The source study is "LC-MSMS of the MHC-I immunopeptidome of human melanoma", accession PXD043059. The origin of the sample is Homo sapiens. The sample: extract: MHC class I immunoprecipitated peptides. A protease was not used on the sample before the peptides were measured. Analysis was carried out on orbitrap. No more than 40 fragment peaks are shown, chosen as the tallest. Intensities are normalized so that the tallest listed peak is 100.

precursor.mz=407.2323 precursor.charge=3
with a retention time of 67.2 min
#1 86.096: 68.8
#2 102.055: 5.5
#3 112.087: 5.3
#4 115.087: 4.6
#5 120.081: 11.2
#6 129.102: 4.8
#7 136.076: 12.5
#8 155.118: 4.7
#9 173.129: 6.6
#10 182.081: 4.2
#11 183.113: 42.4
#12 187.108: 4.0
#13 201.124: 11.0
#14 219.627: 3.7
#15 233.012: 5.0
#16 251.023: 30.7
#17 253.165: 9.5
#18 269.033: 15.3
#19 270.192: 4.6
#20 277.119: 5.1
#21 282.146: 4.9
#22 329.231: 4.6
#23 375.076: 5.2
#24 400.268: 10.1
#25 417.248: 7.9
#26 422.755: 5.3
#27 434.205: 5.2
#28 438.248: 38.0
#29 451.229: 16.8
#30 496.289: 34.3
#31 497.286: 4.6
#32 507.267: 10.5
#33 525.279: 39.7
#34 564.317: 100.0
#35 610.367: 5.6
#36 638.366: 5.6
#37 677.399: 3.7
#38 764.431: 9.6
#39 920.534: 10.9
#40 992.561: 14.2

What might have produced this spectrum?
EVARSILREF
Reliability: high, 99%

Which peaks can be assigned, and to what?
86.10 is imm(L/I), 102.06 is a1, 112.09 is imm(R-NH3), 120.08 is imm(F), 201.12 is a2, 219.63 is b4-H2O(2+), 270.19 is internal LR, 277.12 is y2-H2O, 282.15 is b3-H2O, 434.21 is y3-NH3, 438.25 is b4-H2O, 451.23 is y3, 496.29 is y8(2+), 525.28 is b5-H2O, 564.32 is y4, 638.37 is b6-H2O, 677.40 is y5, 764.43 is y6, 920.53 is y7